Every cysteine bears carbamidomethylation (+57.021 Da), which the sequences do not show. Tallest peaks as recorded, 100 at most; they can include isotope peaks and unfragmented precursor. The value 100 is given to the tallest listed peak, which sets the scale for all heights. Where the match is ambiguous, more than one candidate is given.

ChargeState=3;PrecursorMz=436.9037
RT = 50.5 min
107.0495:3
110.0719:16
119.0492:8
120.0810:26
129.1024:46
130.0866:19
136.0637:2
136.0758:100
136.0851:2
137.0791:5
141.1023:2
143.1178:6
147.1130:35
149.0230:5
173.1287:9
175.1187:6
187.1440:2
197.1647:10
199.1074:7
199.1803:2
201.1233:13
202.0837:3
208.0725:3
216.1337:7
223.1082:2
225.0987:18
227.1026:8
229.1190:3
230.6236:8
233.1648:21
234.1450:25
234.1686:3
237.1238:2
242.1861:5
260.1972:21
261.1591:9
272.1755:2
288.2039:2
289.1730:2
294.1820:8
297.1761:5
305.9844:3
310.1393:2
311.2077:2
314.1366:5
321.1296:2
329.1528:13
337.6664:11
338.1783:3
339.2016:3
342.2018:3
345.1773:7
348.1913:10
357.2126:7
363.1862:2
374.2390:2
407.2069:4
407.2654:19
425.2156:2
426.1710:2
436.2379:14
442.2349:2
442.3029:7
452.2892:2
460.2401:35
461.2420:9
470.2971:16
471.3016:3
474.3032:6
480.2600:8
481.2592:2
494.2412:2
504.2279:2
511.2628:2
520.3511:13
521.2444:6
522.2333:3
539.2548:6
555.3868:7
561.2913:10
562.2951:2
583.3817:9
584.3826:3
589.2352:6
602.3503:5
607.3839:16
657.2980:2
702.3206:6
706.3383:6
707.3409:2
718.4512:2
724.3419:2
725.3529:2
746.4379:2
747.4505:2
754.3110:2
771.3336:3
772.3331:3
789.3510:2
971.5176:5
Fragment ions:
  147.1130 y1+ +K
  260.1972 y2+ +I
  407.2654 y3+ +F
  520.3511 y4+ +L
  607.3839 y5+ +S
  971.5176 y8+ +SNY
  201.1233 b2+ +LS
  338.1783 b3+ +H
  425.2156 b4+ +S
  539.2548 b5+ +N
  702.3206 b6+ +Y
  789.3510 b7+ +S
  129.1024 y1-H2O+
  130.0866 y1-NH3+
  242.1861 y2-H2O+
  407.2069 b4-H2O+
  521.2444 b5-H2O+
  522.2333 b5-NH3+
  771.3336 b7-H2O+
  173.1287 a2+
  511.2628 a5+
  202.0837 SN internal
  225.0987 SH internal
  233.1648 LF-CO internal
  261.1591 LF internal
  348.1913 SLF internal
  426.1710 SHSN internal
  110.0719 imm(H)
  120.0810 imm(F)
  136.0758 imm(Y)
  137.0791 imm(Y) iso1
  234.1686 LF-CO internal iso1
  772.3331 b7-H2O+ iso1
Best candidate: LSHSNYSLFIK
How sure: 99%
Mods: none
Precursor error: +1.4 ppm
Explained intensity: 55%
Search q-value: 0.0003
Protein match: Oligopeptidase F (CD630_32690, Q180B4)
Residues: 193-203
Protein's organism: Clostridioides difficile
Neutral mass: 1307.689 Da
Stretches of unproven order: L1-S2

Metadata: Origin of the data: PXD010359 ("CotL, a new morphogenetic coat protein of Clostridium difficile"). The sample is from Clostridioides difficile 630. The sample: strain: 630; material: spores; extract: total spore proteins, urea 8 M. The peptides result from digestion with trypsin. Measured on Q Exactive HF (HCD).